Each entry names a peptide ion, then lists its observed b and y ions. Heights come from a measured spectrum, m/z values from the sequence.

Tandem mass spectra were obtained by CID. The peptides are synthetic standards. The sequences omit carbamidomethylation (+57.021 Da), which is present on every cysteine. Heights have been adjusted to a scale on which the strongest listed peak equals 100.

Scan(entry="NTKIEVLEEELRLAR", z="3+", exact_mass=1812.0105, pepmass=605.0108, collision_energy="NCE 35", peak_mz=[175.12, 229.14, 246.16, 314.72, 343.20, 344.19, 359.24, 379.24, 443.76, 457.28, 508.28, 515.34, 564.82, 586.32, 593.30, 614.36, 628.43, 649.85, 678.88, 685.39, 727.90, 735.42, 784.44, 798.47, 799.47, 819.96, 849.99, 927.51], rel=[1, 4, 1, 4, 1, 11, 1, 2, 9, 9, 4, 2, 9, 35, 18, 9, 1, 4, 35, 2, 2, 100, 9, 1, 3, 2, 6, 2], ion=["y1", "b4^2", "y2", "y5^2", "b6^2", "b3", "y3", "y6^2", "y7^2", "b4", "y8^2", "y4", "y9^2", "b5", "b10^2", "y10^2", "y5", "b11^2", "y11^2", "b6", "b12^2", "y12^2", "b13^2", "b7", "y13^2", "b14^2", "y14^2", "b8"])

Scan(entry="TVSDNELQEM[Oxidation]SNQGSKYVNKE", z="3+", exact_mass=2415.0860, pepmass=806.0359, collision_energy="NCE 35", peak_mz=[390.20, 489.27, 583.79, 627.31, 652.33, 700.83, 759.35, 765.35, 780.43, 829.38, 885.92, 887.41, 924.48, 950.44, 964.42, 1007.46, 1052.54, 1064.98, 1070.98, 1108.49, 1135.02], rel=[1, 2, 1, 2, 2, 6, 2, 5, 4, 8, 7, 5, 9, 3, 2, 3, 3, 4, 11, 100, 5], ion=["y3", "y4", "y10^2", "y11^2", "y5", "y12^2", "b7", "y13^2", "y6", "y14^2", "y15^2", "b8", "y8", "y16^2", "b17^2", "y17^2", "y9", "y18^2", "b19^2", "y19^2", "b20^2"])

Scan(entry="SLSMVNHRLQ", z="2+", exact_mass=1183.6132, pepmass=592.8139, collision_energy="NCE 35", peak_mz=[201.12, 260.16, 288.16, 334.19, 383.72, 385.19, 416.26, 419.20, 449.24, 463.24, 492.76, 518.26, 519.78, 549.30, 553.32, 632.31, 667.36, 766.43, 769.37, 897.47, 925.47, 984.50, 1038.55], rel=[5, 5, 11, 3, 8, 1, 19, 4, 22, 21, 100, 8, 33, 20, 29, 2, 71, 37, 10, 11, 10, 22, 9], ion=["b2", "y2", "b3", "y5^2", "y6^2", "b7^2", "y3", "b4", "y7^2", "b8^2", "y8^2", "b5", "b9^2", "y9^2", "y4", "b6", "y5", "y6", "b7", "y7", "b8", "y8", "b9"])

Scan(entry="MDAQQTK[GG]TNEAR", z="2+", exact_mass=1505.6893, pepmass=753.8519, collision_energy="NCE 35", peak_mz=[246.16, 247.07, 318.11, 375.20, 416.72, 446.17, 459.21, 489.24, 531.27, 574.23, 590.29, 595.30, 630.82, 631.28, 666.80, 675.28, 688.33, 832.43, 917.41, 933.47, 1018.46, 1061.53, 1132.51, 1189.59, 1261.55, 1332.58], rel=[22, 14, 14, 13, 2, 19, 4, 38, 5, 32, 100, 12, 97, 31, 1, 18, 37, 59, 33, 96, 16, 79, 6, 6, 24, 11], ion=["y2", "b2", "b3", "y3", "y6^2", "b4", "b7^2", "y4", "y8^2", "b5", "y5", "y9^2", "y10^2", "b10^2", "b11^2", "b6", "y11^2", "y6", "b7", "y7", "b8", "y8", "b9", "y9", "b10", "b11"])

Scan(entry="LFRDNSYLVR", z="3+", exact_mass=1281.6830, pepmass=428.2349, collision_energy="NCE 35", peak_mz=[175.12, 194.14, 261.16, 266.65, 274.19, 275.67, 319.19, 323.67, 367.19, 376.21, 387.27, 417.26, 448.72, 505.26, 511.77, 532.29, 550.33, 554.79, 585.31, 637.37, 646.33, 733.36, 896.43], rel=[6, 5, 4, 4, 30, 13, 3, 3, 16, 3, 100, 23, 12, 5, 37, 5, 33, 3, 44, 5, 7, 11, 4], ion=["y1", "y3^2", "b2", "b4^2", "y2", "y4^2", "y5^2", "b5^2", "b6^2", "y6^2", "y3", "b3", "b7^2", "b8^2", "y8^2", "b4", "y4", "b9^2", "y9^2", "y5", "b5", "b6", "b7"])

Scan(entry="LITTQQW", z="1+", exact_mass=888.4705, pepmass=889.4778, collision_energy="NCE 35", peak_mz=[328.22, 333.16, 429.27, 461.21, 557.33, 562.26, 663.31, 685.39, 776.39], rel=[4, 10, 5, 10, 27, 13, 38, 100, 2], ion=["b3", "y2", "b4", "y3", "b5", "y4", "y5", "b6", "y6"])

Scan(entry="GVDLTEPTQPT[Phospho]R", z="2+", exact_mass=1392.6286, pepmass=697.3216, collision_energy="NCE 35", peak_mz=[272.12, 356.13, 385.21, 453.19, 454.70, 486.26, 505.22, 561.76, 581.24, 615.30, 619.28, 668.81, 682.29, 779.34, 813.40, 908.39, 941.46, 1009.43, 1122.52], rel=[6, 4, 6, 27, 4, 14, 2, 8, 3, 35, 9, 3, 8, 100, 3, 23, 25, 22, 2], ion=["b3", "y2", "b4", "y3", "y7^2", "b5", "y8^2", "y9^2", "y4", "b6", "y10^2", "y11^2", "y5", "y6", "b8", "y7", "b9", "y8", "y9"])

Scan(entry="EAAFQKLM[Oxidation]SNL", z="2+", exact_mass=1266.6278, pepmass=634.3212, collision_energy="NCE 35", peak_mz=[201.09, 246.14, 272.12, 333.18, 338.18, 394.72, 419.19, 468.24, 480.21, 498.76, 511.75, 534.28, 547.25, 568.77, 569.80, 593.30, 675.35, 721.39, 788.43, 849.45, 935.47, 996.52, 1022.50, 1067.56, 1136.54], rel=[1, 4, 4, 19, 13, 3, 4, 4, 12, 19, 22, 26, 23, 100, 25, 28, 6, 33, 19, 32, 30, 9, 9, 9, 4], ion=["b2", "y2", "b3", "y3", "b6^2", "b7^2", "b4", "b8^2", "y4", "y8^2", "b9^2", "y9^2", "b5", "b10^2", "y10^2", "y5", "b6", "y6", "b7", "y7", "b8", "y8", "b9", "y9", "b10"])

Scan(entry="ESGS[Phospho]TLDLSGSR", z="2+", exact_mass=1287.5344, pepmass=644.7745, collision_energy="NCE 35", peak_mz=[217.08, 262.15, 274.10, 317.66, 319.17, 406.20, 424.73, 441.10, 519.29, 536.74, 542.15, 580.25, 634.32, 655.23, 747.40, 770.26, 848.45, 883.34, 1015.45, 1027.40, 1072.47, 1159.50], rel=[5, 10, 1, 10, 50, 100, 3, 5, 42, 12, 9, 14, 81, 6, 31, 5, 9, 3, 2, 1, 4, 4], ion=["b2", "y2", "b3", "y6^2", "y3", "y4", "y8^2", "b4", "y5", "y10^2", "b5", "y11^2", "y6", "b6", "y7", "b7", "y8", "b8", "y9", "b10", "y10", "y11"])

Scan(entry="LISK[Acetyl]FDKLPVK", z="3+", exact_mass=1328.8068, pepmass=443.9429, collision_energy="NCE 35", peak_mz=[147.11, 227.18, 228.66, 242.66, 343.23, 373.71, 437.76, 456.32, 508.81, 552.33, 592.36, 608.87, 699.44], rel=[1, 15, 1, 1, 2, 4, 25, 1, 2, 100, 3, 17, 1], ion=["y1", "b2", "y4^2", "b4^2", "y3", "b6^2", "b7^2", "y4", "y8^2", "y9^2", "b10^2", "y10^2", "y6"])